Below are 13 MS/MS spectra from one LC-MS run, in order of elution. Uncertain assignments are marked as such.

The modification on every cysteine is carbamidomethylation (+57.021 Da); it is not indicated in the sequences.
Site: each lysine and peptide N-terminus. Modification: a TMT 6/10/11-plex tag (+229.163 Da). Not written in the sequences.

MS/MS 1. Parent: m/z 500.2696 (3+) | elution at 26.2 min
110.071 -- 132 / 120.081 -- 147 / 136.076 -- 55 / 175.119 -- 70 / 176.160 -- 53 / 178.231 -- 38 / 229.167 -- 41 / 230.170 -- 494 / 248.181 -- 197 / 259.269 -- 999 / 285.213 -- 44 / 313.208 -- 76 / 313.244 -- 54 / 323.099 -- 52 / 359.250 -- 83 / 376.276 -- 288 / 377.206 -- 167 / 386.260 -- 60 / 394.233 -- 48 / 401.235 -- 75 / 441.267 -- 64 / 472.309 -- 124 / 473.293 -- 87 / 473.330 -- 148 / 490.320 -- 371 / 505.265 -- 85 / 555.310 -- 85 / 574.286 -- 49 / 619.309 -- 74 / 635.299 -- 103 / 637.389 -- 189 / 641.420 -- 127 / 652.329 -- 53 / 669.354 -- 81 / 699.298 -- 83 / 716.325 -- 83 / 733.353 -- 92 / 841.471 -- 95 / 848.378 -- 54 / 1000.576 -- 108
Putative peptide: M[+15.9949]QNNQFNK as its M+1 isotope
Est. probability: 99%
Protein match: Isoform Beta of Translation initiation factor IF-2 (infB, P17889-2) | Location: 1-8 | Taxon: Bacillus subtilis | Neutral mass: 1497.787 Da (M+1 peak)
Identified fragments: y1 = 376.276; y2 = 490.320; y3 = 637.389; b1 = 377.206; b2 = 505.265; b3 = 619.309; b4 = 733.353; y1-NH3 = 359.250; y2-H2O = 472.309; y2-NH3 = 473.293; b2-CH4SO = 441.267; b3-CH4SO = 555.310; b4-CH4SO = 669.354; b4-NH3 = 716.325; F immonium = 120.081; cleaved tag = 230.170

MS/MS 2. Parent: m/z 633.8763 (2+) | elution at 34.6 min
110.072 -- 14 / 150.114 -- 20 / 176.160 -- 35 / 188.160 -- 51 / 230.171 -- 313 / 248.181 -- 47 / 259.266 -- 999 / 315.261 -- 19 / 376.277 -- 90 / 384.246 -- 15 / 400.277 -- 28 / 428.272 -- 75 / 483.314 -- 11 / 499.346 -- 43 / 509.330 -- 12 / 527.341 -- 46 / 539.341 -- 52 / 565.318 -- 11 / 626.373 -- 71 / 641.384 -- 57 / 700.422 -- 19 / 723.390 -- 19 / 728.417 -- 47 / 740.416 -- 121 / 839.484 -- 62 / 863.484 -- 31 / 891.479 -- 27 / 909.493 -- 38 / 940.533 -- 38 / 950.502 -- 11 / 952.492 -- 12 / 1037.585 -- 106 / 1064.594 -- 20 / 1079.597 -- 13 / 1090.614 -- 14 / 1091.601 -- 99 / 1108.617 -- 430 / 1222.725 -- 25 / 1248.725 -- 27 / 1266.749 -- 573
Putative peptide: PTVNSYK
Est. probability: 99%
Protein match: Glutamine synthetase (glnA, P12425) | Location: 291-297 | Taxon: Bacillus subtilis | Neutral mass: 1265.738 Da | Specificity: one end was not made by the enzyme
Identified fragments: y1 = 376.277; y2 = 539.341; y3 = 626.373; y4 = 740.416; y5 = 839.484; y6 = 940.533; b2 = 428.272; b3 = 527.341; b4 = 641.384; b5 = 728.417; b6 = 891.479; y4-NH3 = 723.390; b3-H2O = 509.330; a2 = 400.277; a3 = 499.346; a5 = 700.422; a6 = 863.484; precursor = 1266.749; cleaved tag = 230.171

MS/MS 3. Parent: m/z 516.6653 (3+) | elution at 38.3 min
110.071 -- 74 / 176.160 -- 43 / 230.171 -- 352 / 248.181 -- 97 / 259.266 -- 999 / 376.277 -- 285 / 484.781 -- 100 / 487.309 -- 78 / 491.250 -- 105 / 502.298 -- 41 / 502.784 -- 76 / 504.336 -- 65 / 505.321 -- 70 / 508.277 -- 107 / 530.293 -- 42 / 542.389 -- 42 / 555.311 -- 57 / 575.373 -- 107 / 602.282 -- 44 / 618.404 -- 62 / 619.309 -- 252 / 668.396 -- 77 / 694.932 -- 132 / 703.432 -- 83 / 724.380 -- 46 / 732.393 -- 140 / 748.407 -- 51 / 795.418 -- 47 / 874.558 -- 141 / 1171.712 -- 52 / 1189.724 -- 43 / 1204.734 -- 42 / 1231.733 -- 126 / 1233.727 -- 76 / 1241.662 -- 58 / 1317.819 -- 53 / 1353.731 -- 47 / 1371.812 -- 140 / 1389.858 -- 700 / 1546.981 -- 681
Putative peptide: LKVAEGDK as its M+1 isotope
Est. probability: 45%
Other contenders: none of these, probability 55%
Neutral mass: 1546.974 Da (M+1 peak)
Identified fragments: y1 = 376.277; y5 = 748.407; y7 = 1204.734; b7 = 1171.712; precursor = 1546.981; cleaved tag = 230.171

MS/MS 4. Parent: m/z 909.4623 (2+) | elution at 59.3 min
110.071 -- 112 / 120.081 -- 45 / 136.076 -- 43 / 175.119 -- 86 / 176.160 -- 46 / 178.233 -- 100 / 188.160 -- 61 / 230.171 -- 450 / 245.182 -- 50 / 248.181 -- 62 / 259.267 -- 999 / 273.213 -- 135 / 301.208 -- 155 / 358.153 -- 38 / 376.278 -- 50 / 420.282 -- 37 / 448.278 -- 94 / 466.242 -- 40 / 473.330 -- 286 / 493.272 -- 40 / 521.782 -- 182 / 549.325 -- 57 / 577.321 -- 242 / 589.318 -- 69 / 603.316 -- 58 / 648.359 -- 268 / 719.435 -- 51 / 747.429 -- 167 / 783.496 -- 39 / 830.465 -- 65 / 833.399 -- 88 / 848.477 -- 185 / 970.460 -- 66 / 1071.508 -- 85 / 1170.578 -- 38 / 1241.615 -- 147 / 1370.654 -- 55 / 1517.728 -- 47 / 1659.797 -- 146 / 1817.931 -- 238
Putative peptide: AFEAVTHGYFYQR
Est. probability: 99%
Protein match: Cell wall hydrolase CwlJ (cwlJ, P42249) | Location: 63-75 | Taxon: Bacillus subtilis | Neutral mass: 1816.910 Da | Specificity: one end was not made by the enzyme
Identified fragments: y1 = 175.119; y3 = 466.242; y6 = 833.399; y7 = 970.460; y8 = 1071.508; y9 = 1170.578; y10 = 1241.615; y11 = 1370.654; y12 = 1517.728; b1 = 301.208; b2 = 448.278; b3 = 577.321; b4 = 648.359; b5 = 747.429; b6 = 848.477; b7++ = 493.272; b8++ = 521.782; b9++ = 603.316; b6-H2O = 830.465; a1 = 273.213; a2 = 420.282; a3 = 549.325; a5 = 719.435; precursor = 1817.931; internal-HGY = 358.153; H immonium = 110.071; F immonium = 120.081; Y immonium = 136.076; cleaved tag = 230.171

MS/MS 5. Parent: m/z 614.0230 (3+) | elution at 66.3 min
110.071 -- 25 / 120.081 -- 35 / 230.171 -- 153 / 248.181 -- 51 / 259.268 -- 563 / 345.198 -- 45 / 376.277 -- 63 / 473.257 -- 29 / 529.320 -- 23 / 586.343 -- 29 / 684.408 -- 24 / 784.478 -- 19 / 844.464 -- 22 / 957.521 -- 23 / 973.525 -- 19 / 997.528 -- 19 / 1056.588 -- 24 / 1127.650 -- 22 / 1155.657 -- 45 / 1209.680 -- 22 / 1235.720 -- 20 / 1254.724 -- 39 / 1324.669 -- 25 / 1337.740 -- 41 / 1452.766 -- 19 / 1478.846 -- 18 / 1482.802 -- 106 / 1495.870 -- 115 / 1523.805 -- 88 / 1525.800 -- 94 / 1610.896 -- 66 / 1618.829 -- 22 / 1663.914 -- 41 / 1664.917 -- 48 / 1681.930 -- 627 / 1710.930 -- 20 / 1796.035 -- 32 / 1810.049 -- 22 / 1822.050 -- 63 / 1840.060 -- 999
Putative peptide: unknown
Neutral mass: 1839.047 Da

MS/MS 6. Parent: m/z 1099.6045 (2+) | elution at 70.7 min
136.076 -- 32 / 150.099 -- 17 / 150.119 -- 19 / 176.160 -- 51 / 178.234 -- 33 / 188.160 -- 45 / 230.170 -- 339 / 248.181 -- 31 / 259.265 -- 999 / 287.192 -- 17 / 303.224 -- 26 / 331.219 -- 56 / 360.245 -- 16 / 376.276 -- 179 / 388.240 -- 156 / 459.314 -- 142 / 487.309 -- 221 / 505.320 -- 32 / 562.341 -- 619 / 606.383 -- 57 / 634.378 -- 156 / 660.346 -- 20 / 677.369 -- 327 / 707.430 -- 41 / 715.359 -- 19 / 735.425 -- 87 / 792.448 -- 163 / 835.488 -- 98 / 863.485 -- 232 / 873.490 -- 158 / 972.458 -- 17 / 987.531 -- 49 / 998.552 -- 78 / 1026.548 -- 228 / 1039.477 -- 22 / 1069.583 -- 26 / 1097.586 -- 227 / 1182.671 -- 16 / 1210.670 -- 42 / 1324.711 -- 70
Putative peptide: TGVFTGAYAINPVN[+0.9840]GEK as its M+1 isotope
Est. probability: 90%
Protein match: Leucine--tRNA ligase (leuS, P36430) | Location: 301-317 | Taxon: Bacillus subtilis | Neutral mass: 2197.194 Da (M+1 peak)
Identified fragments: y1 = 376.276; y2 = 505.320; y3 = 562.341; y4 = 677.369; y6 = 873.490; y7 = 987.531; b1 = 331.219; b2 = 388.240; b3 = 487.309; b4 = 634.378; b5 = 735.425; b6 = 792.448; b7 = 863.485; b8 = 1026.548; b9 = 1097.586; b10 = 1210.670; b11 = 1324.711; y4-NH3 = 660.346; a1 = 303.224; a2 = 360.245; a3 = 459.314; a4 = 606.383; a5 = 707.430; a7 = 835.488; a8 = 998.552; a9 = 1069.583; a10 = 1182.671; Y immonium = 136.076; cleaved tag = 230.170

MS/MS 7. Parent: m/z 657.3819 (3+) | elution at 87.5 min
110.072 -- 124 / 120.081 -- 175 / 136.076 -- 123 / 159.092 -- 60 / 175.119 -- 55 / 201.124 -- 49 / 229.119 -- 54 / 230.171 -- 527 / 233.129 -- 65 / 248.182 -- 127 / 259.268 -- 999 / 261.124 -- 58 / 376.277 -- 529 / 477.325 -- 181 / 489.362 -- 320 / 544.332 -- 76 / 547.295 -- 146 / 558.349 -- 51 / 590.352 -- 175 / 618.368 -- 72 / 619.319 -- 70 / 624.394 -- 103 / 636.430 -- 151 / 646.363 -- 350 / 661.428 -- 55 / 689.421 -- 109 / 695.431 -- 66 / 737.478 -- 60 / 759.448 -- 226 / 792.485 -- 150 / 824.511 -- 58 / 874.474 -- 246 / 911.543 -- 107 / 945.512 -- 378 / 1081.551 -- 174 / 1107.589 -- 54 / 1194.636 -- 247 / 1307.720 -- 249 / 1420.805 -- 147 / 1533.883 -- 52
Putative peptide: TESVLN[+0.9840]AISSTFLK as its M+1 isotope
Est. probability: 90%
Protein match: Teichuronic acid biosynthesis protein TuaF (tuaF, O32269) | Location: 116-129 | Taxon: Bacillus subtilis | Neutral mass: 1969.124 Da (M+1 peak)
Identified fragments: y1 = 376.277; y2 = 489.362; y3 = 636.430; y4 = 737.478; y5 = 824.511; y6 = 911.543; b3 = 547.295; b4 = 646.363; b5 = 759.448; b6 = 874.474; b7 = 945.512; a4 = 618.368; F immonium = 120.081; cleaved tag = 230.171

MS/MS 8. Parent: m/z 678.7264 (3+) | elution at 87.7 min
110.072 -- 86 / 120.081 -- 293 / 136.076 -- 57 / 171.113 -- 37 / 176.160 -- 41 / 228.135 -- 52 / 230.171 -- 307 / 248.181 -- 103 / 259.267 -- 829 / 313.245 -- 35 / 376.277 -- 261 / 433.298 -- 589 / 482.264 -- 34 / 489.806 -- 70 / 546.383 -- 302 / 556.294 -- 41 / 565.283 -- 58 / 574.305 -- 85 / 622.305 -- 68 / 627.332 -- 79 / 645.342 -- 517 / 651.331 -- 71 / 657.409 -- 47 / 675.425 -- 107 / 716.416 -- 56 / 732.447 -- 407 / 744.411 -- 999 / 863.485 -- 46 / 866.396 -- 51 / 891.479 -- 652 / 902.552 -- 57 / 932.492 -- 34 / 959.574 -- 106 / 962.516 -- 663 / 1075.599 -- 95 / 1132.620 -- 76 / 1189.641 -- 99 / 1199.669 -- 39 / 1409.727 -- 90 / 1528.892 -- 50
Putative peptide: DQTAVFALGGLGEIGK
Est. probability: 99%
Protein match: Ribonuclease J1 (rnjA, Q45493) | Location: 7-22 | Taxon: Bacillus subtilis | Neutral mass: 2033.157 Da | Specificity: one end was not made by the enzyme
Identified fragments: y1 = 376.277; y2 = 433.298; y3 = 546.383; y4 = 675.425; y5 = 732.447; y7 = 902.552; y8 = 959.574; b3 = 574.305; b4 = 645.342; b5 = 744.411; b6 = 891.479; b7 = 962.516; b8 = 1075.599; b9 = 1132.620; b10 = 1189.641; y4-H2O = 657.409; b3-H2O = 556.294; b4-H2O = 627.332; a5 = 716.416; a6 = 863.485; internal-AV = 171.113; internal-LGG = 228.135; F immonium = 120.081; cleaved tag = 230.171

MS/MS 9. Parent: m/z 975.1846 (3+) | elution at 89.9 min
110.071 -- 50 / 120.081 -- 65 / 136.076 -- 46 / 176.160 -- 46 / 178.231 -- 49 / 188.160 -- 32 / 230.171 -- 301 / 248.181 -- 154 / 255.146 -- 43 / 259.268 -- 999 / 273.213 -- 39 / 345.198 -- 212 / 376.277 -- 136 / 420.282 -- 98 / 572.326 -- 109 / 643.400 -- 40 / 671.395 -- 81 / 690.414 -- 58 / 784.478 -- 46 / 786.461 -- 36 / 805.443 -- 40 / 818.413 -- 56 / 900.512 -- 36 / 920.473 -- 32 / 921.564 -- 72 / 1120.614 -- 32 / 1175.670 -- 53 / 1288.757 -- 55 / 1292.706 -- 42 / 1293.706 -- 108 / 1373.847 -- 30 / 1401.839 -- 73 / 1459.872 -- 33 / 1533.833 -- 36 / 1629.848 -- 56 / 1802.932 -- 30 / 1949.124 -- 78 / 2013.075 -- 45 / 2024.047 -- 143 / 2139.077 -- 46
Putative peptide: DINVIN[+0.9840]GGFTPRDTAPLYAVASFPR as its M+2 isotope
Est. probability: 90%
Protein match: Uncharacterized protein YjdH (yjdH, O31649) | Location: 80-104 | Taxon: Bacillus subtilis | Neutral mass: 2922.532 Da (M+2 peak)
Identified fragments: y10 = 1120.614; y12 = 1292.706; b1 = 345.198; b3 = 572.326; b4 = 671.395; b5 = 784.478; b13 = 1629.848; y2-NH3 = 255.146; a4 = 643.400; F immonium = 120.081; Y immonium = 136.076; cleaved tag = 230.171; y12 isotope = 1293.706

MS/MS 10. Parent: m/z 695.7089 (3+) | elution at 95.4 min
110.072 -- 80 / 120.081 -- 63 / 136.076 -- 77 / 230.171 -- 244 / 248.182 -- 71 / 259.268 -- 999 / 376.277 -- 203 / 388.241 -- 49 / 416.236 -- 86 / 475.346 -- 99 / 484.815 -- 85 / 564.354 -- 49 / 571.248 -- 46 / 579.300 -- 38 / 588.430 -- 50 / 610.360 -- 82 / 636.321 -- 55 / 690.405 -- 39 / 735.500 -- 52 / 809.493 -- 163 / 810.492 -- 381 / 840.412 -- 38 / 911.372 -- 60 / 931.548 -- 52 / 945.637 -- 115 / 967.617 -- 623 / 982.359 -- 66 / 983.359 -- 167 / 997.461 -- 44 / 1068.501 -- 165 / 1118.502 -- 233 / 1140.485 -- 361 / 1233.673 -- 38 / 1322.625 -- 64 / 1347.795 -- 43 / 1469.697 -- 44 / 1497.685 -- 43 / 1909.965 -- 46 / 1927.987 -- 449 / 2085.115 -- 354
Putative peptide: GEYGFGYDPIFIVK + a sodium ion in place of a proton (+21.982 Da) (site open)
Est. probability: 90%
Protein match: dITP/XTP pyrophosphatase (ysnA, P94558) | Location: 152-165 | Taxon: Bacillus subtilis | Neutral mass: 2084.105 Da
Identified fragments: y1 = 376.277; y2 = 475.346; y3 = 588.430; y4 = 735.500; y6 = 945.637; b2 = 416.236; b3 = 579.300; b4 = 636.321; b6 = 840.412; b8 = 1140.485; b11 = 1497.685; a2 = 388.241; a11 = 1469.697; precursor = 2085.115; F immonium = 120.081; Y immonium = 136.076; cleaved tag = 230.171

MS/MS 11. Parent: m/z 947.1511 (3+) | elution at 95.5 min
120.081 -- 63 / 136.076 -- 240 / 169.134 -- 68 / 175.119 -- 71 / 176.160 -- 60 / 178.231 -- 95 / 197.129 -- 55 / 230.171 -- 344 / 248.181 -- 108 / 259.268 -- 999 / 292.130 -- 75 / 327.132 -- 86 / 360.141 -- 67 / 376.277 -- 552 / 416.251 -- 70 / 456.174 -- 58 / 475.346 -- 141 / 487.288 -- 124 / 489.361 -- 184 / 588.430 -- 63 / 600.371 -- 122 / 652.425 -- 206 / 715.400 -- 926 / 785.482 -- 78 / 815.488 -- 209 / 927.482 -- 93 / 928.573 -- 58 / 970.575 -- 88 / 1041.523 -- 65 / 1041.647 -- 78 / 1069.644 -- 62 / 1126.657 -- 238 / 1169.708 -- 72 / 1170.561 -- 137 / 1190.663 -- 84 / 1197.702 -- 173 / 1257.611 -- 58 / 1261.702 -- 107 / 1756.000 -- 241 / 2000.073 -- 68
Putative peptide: WALDPN[+0.9840]NESQYAYQLYYIK as its M+1 isotope
Est. probability: 85%
Other contenders: none of these, probability 15%
Protein match: Oligopeptide-binding protein OppA (oppA, P24141) | Location: 127-145 | Taxon: Bacillus subtilis | Neutral mass: 2838.431 Da (M+1 peak)
Identified fragments: y1 = 376.277; y2 = 489.361; y3 = 652.425; y4 = 815.488; y5 = 928.573; b1 = 416.251; b2 = 487.288; b3 = 600.371; b4 = 715.400; b6 = 927.482; b7 = 1041.523; b8 = 1170.561; internal-QY = 292.130; internal-PN[+0.9840]N = 327.132; internal-PN[+0.9840]NE = 456.174; Y immonium = 136.076; cleaved tag = 230.171

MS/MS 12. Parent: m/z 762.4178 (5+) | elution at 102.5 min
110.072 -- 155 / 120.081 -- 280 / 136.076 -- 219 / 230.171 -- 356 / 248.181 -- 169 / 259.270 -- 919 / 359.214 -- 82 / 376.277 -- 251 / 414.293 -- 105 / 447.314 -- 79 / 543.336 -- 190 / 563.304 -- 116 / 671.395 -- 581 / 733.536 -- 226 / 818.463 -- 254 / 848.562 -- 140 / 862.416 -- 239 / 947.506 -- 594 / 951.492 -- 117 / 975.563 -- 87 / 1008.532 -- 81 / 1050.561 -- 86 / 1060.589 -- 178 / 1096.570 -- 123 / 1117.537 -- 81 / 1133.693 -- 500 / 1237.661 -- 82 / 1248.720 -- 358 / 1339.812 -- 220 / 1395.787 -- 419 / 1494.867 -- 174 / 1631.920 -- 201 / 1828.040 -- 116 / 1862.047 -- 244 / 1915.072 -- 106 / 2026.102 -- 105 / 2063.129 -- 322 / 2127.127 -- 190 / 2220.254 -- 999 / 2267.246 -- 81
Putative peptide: ALEQFELYDLAQIQSPVHVFN[+0.9840]GLDDKK as its M+2 isotope
Est. probability: 90%
Protein match: Surfactin synthase thioesterase subunit (srfAD, Q08788) | Location: 166-192 | Taxon: Bacillus subtilis | Neutral mass: 3807.053 Da (M+2 peak)
Identified fragments: y1 = 376.277; y2 = 733.536; y3 = 848.562; y6 = 1133.693; y7 = 1248.720; y8 = 1395.787; y9 = 1494.867; y10 = 1631.920; y12 = 1828.040; y13 = 1915.072; b2 = 414.293; b3 = 543.336; b4 = 671.395; b5 = 818.463; b6 = 947.506; b7 = 1060.589; y14-NH3 = 2026.102; y16-NH3 = 2267.246; H immonium = 110.072; F immonium = 120.081; Y immonium = 136.076; cleaved tag = 230.171

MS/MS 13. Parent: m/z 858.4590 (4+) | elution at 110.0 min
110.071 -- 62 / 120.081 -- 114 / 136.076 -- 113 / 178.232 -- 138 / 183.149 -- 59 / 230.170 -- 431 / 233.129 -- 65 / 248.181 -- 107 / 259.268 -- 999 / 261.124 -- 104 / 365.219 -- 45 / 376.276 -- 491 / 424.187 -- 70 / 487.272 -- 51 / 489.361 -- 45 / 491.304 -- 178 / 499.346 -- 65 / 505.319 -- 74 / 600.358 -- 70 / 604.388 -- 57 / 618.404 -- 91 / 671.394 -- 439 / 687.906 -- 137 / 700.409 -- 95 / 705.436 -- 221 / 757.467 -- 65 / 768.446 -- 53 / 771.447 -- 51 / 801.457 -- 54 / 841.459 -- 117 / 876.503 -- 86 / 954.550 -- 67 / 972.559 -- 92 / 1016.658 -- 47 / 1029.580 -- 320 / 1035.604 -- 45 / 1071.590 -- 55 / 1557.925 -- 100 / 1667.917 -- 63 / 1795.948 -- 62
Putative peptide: QLAESTIGIESIPYYWSTQDLVTIDK as its M+2 isotope
Est. probability: 50%
Other contenders: QLAESTIGIESIPYYWSTQ[+0.9840]DLVTIDK as its M+1 isotope, probability 35%
Protein match: Putative Rieske 2Fe-2S iron-sulfur protein YhfW (yhfW, O07622) | Location: 316-341 | Taxon: Bacillus subtilis | Neutral mass: 3429.807 Da (M+2 peak)
Identified fragments under the best match: y1 = 376.276; y2 = 491.304; y3 = 604.388; y4 = 705.436; b4 = 671.394; b7 = 972.559; b8 = 1029.580; b6-H2O = 841.459; b7-H2O = 954.550; internal-PYY = 424.187; Y immonium = 136.076; cleaved tag = 230.170

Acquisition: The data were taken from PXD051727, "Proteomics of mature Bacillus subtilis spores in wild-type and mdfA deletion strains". Organism of origin: Bacillus subtilis PY79. The study asks how metabolic differentiation during sporulation, which depends on the mdfA (yjbA) gene, affects the proteome of mature Bacillus subtilis spores. Wild-type and mdfA deletion spores were labelled with two TMT10plex tags (129C and 130N), combined, and split into eight high-pH reversed-phase fractions. Experimental condition: strain: PY79; material: mature spores; extract: high pH reversed-phase peptide fraction; fraction: 5. The proteins had been digested by trypsin. The spectra were recorded on Orbitrap Fusion.